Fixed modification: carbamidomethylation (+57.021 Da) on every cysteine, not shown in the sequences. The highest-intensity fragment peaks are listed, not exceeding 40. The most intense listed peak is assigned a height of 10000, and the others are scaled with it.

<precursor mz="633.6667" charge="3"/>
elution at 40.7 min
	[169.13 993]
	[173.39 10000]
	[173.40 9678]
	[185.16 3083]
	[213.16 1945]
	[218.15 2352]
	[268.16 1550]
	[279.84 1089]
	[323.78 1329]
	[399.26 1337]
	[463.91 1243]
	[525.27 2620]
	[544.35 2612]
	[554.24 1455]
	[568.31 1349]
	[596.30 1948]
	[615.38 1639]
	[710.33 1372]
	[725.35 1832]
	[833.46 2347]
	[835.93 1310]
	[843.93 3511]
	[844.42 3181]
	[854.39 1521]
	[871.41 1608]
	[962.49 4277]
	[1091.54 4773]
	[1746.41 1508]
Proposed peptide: VLPVAQEAEEW(+31.99)ANIVAK
Confidence in the match: high, 90%
Formula: C85H135N21O28; Monoisotopic mass: 1897.9785 Da; Intensity explained: 46%; Backbone bonds with an ion: 8 of 16; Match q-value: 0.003; From protein: Threonine--tRNA ligase (thrZ, A0A0D8FXE8); Organism: Ferrimicrobium acidiphilum
What each peak is: 185.16 [a2], 213.16 [b2], 218.15 [y2], 268.16 [int. PVA], 525.27 [int. PVAQE], 544.35 [y5], 596.30 [int. PVAQEA], 615.38 [y6], 710.33 [y12 2+], 833.46 [y7], 843.93 [y15 2+], 962.49 [y8], 1091.54 [y9]

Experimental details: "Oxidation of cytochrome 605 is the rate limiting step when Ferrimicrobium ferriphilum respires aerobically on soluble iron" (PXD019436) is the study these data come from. The sample material stems from Ferrimicrobium acidiphilum DSM 19497. Recorded for this sample: run type: fraction series; strain: DSM 19497; material: cells; fraction: basic reverse phase fraction 11. Protease used: trypsin. Note that the data were acquired on Orbitrap Fusion with HCD fragmentation.